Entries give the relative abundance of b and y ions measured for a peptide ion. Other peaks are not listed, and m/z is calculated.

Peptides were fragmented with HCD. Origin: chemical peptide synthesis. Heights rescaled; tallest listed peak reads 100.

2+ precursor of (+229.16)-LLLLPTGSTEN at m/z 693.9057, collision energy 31
- 133.061 | 5 <y1>
- 262.103 | 3 <y2>
- 343.254 | 5 <b1>
- 363.151 | 2 <y3>
- 456.338 | 11 <b2>
- 569.422 | 38 <b3>
- 682.506 | 100 <b4>
- 705.305 | 9 <y7>
- 880.607 | 9 <b6>
- 937.628 | 9 <b7>
- 1024.660 | 7 <b8>
- 1125.708 | 3 <b9>
- 1254.751 | 1 <b10>

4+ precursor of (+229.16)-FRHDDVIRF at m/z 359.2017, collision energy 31
- 166.086 | 2 <y1>
- 224.138 | 8 <b3+++>
- 262.480 | 15 <b4+++>
- 267.173 | 12 <b2++>
- 267.674 | 3 <y4++>
- 300.822 | 24 <b5+++>
- 301.156 | 9 <y7+++>
- 322.187 | 30 <y2>
- 335.703 | 14 <b3++>
- 377.239 | 3 <b1>
- 393.216 | 43 <b4++>
- 435.271 | 56 <y3>
- 450.730 | 100 <b5++>
- 451.230 | 40 <y7++>
- 500.264 | 3 <b6++>
- 533.340 | 13 <b2>
- 534.340 | 15 <y4>
- 649.367 | 4 <y5>
- 764.394 | 1 <y6>

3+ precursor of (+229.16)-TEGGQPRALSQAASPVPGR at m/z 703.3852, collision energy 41
- 175.119 | 71 <y1>
- 232.140 | 5 <y2>
- 263.161 | 3 <y5++>
- 329.193 | 100 <y3>
- 331.218 | 15 <b1>
- 428.262 | 4 <y4>
- 460.260 | 23 <b2>
- 478.262 | 20 <b7++>
- 513.780 | 4 <b8++>
- 517.282 | 10 <b3>
- 525.314 | 42 <y5>
- 570.322 | 8 <b9++>
- 574.303 | 29 <b4>
- 612.346 | 28 <y6>
- 613.838 | 13 <b10++>
- 655.370 | 4 <y13++>
- 677.867 | 42 <b11++>
- 683.383 | 29 <y7>
- 702.362 | 89 <b5>
- 713.386 | 51 <b12++>
- 748.905 | 47 <b13++>
- 754.421 | 34 <y8>
- 792.421 | 68 <b14++>
- 796.437 | 4 <y16++>
- 799.415 | 3 <b6>
- 824.948 | 33 <y17++>
- 840.947 | 11 <b15++>
- 882.479 | 15 <y9>
- 889.469 | 13 <y18++>
- 890.481 | 22 <b16++>
- 955.516 | 3 <b7>
- 967.518 | 13 <b18++>
- 969.511 | 33 <y10>
- 1082.595 | 14 <y11>
- 1153.632 | 16 <y12>
- 1583.834 | 3 <b14>

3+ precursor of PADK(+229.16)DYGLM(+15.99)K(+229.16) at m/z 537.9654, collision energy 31
- 169.097 | 13 <b2>
- 262.159 | 10 <y2++>
- 284.124 | 15 <b3>
- 318.701 | 10 <y3++>
- 321.195 | 38 <b4++>
- 347.212 | 3 <y4++>
- 376.276 | 52 <y1>
- 378.708 | 100 <b5++>
- 428.744 | 12 <y5++>
- 460.240 | 26 <b6++>
- 488.750 | 18 <b7++>
- 523.311 | 59 <y2>
- 545.293 | 11 <b8++>
- 618.810 | 5 <b9++>
- 636.395 | 16 <y3>
- 641.382 | 12 <b4>
- 664.886 | 8 <y7++>
- 693.417 | 59 <y4>
- 722.400 | 30 <y8++>
- 756.409 | 27 <b5>
- 757.918 | 24 <y9++>
- 856.480 | 17 <y5>
- 919.472 | 9 <b6>
- 971.507 | 7 <y6>
- 976.494 | 10 <b7>
- 1089.578 | 3 <b8>

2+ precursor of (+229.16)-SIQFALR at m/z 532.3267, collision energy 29
- 175.119 | 100 <y1>
- 288.203 | 6 <y2>
- 317.202 | 14 <b1>
- 359.240 | 2 <y3>
- 430.286 | 16 <b2>
- 506.309 | 10 <y4>
- 558.345 | 48 <b3>
- 634.367 | 13 <y5>
- 705.413 | 47 <b4>
- 747.451 | 17 <y6>
- 776.450 | 96 <b5>
- 889.534 | 64 <b6>

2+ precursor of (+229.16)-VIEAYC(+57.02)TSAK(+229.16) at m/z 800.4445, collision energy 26
- 329.239 | 100 <b1>
- 376.276 | 43 <y1>
- 442.323 | 72 <b2>
- 447.313 | 22 <y2>
- 534.345 | 24 <y3>
- 571.365 | 64 <b3>
- 635.393 | 36 <y4>
- 642.402 | 52 <b4>
- 795.423 | 62 <y5>
- 805.466 | 47 <b5>
- 958.487 | 51 <y6>
- 965.496 | 19 <b6>
- 1029.524 | 64 <y7>
- 1066.544 | 19 <b7>
- 1153.576 | 19 <b8>
- 1158.566 | 60 <y8>
- 1271.650 | 89 <y9>

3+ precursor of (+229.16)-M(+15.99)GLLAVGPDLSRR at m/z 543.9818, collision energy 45
- 166.114 | 2 <y2++>
- 175.119 | 100 <y1>
- 209.630 | 4 <y3++>
- 266.172 | 74 <y4++>
- 323.685 | 3 <y5++>
- 331.220 | 4 <y2>
- 372.212 | 20 <y6++>
- 377.206 | 6 <b1>
- 400.722 | 32 <y7++>
- 418.252 | 7 <y3>
- 434.227 | 31 <b2>
- 450.257 | 12 <y8++>
- 485.775 | 7 <y9++>
- 531.336 | 19 <y4>
- 542.317 | 7 <y10++>
- 547.311 | 45 <b3>
- 598.859 | 2 <y11++>
- 627.370 | 13 <y12++>
- 646.363 | 6 <y5>
- 660.395 | 31 <b4>
- 731.432 | 15 <b5>
- 743.416 | 13 <y6>
- 800.437 | 18 <y7>
- 899.506 | 5 <y8>
- 970.543 | 4 <y9>
- 1083.627 | 2 <y10>
- 1253.732 | 2 <y12>

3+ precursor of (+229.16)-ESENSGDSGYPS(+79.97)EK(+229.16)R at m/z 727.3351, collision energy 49
- 175.119 | 100 <y1>
- 266.692 | 43 <y2++>
- 331.213 | 59 <y3++>
- 359.213 | 76 <b1>
- 446.245 | 38 <b2>
- 532.377 | 20 <y2>
- 575.287 | 52 <b3>
- 689.330 | 40 <b4>
- 776.362 | 11 <b5>
- 833.384 | 8 <b6>
- 948.411 | 27 <b7>
- 1035.443 | 8 <b8>
- 1092.464 | 10 <b9>

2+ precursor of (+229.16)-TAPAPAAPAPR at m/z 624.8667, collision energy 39
- 175.119 | 9 <y1>
- 272.172 | 14 <y2>
- 331.218 | 49 <b1>
- 340.198 | 4 <y7++>
- 402.255 | 54 <b2>
- 440.262 | 19 <y4>
- 499.308 | 3 <b3>
- 511.299 | 5 <y5>
- 570.345 | 34 <b4>
- 582.336 | 2 <y6>
- 679.389 | 24 <y7>
- 738.435 | 20 <b6>
- 750.426 | 8 <y8>
- 809.472 | 41 <b7>
- 847.478 | 100 <y9>
- 918.516 | 45 <y10>
- 977.562 | 12 <b9>

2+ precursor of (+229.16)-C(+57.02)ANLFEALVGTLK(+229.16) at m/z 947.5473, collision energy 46
- 376.276 | 33 <y1>
- 390.201 | 66 <b1>
- 461.238 | 37 <b2>
- 489.360 | 14 <y2>
- 575.281 | 100 <b3>
- 590.407 | 7 <y3>
- 647.429 | 17 <y4>
- 688.365 | 47 <b4>
- 746.497 | 7 <y5>
- 835.433 | 25 <b5>
- 859.581 | 2 <y6>
- 930.619 | 2 <y7>
- 964.476 | 35 <b6>
- 1035.513 | 20 <b7>
- 1059.661 | 1 <y8>
- 1148.597 | 5 <b8>

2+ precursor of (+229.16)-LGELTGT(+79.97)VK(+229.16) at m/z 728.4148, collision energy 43
- 343.254 | 50 <b1>
- 376.276 | 99 <y1>
- 400.276 | 41 <b2>
- 475.344 | 43 <y2>
- 529.318 | 100 <b3>
- 642.402 | 33 <b4>
- 743.450 | 19 <b5>
- 800.472 | 10 <b6>

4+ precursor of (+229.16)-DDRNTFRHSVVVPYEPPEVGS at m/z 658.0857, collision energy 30
- 106.050 | 3 <y1>
- 163.071 | 5 <y2>
- 262.140 | 4 <y3>
- 345.197 | 4 <b1>
- 460.224 | 2 <b2>
- 486.586 | 2 <b10+++>
- 488.235 | 3 <y5>
- 519.609 | 5 <b11+++>
- 552.632 | 32 <b12+++>
- 584.983 | 13 <b13+++>
- 585.288 | 24 <y6>
- 639.337 | 24 <b14+++>
- 682.352 | 100 <b15+++>
- 714.703 | 14 <b16+++>
- 729.376 | 2 <b10++>
- 778.910 | 7 <b11++>
- 790.068 | 11 <b18+++>
- 828.444 | 27 <b12++>
- 958.502 | 7 <b14++>
- 1023.024 | 25 <b15++>